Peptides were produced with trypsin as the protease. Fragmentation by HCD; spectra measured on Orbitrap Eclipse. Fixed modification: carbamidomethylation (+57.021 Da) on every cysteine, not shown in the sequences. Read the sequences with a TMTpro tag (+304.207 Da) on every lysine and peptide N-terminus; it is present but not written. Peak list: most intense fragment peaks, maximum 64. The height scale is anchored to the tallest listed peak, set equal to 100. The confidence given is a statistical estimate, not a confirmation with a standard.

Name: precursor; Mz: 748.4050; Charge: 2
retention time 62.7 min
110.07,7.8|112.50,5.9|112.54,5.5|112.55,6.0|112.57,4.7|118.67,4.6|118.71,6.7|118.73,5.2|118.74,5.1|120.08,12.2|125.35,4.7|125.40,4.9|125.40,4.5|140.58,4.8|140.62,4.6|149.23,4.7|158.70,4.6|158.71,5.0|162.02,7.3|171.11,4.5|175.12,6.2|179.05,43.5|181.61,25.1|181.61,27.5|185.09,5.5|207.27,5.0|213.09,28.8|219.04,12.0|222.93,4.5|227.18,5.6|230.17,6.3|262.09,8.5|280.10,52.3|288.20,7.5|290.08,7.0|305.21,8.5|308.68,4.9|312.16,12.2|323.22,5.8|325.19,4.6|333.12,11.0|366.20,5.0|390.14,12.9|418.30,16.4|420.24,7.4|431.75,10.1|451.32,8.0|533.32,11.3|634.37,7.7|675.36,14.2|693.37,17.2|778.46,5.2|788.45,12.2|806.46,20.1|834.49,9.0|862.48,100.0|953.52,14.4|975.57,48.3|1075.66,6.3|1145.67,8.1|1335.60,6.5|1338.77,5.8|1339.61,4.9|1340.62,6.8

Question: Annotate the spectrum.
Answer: 179.05: y1; 280.10: y2; 418.30: b1; 533.32: b2; 634.37: b3; 862.48: b5; 975.57: b6; 1145.67: b8; 262.09: y2-H2O; 333.12: y3-H2O; 390.14: y4-H2O; 834.49: a5; 171.11: internal-LG; 227.18: internal-IL; 305.21: intact tag

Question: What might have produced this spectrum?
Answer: LDTDILLGATC
Chance of being right: 99%
Could also be: none in contention

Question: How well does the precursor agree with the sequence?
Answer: Error in ppm: +2.0 (calculated m/z 748.4035).

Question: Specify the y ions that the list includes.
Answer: y1 and y2.

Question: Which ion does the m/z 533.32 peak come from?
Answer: At m/z 533.32: b2, corresponding to the first 2 residues (LD), charge 1+.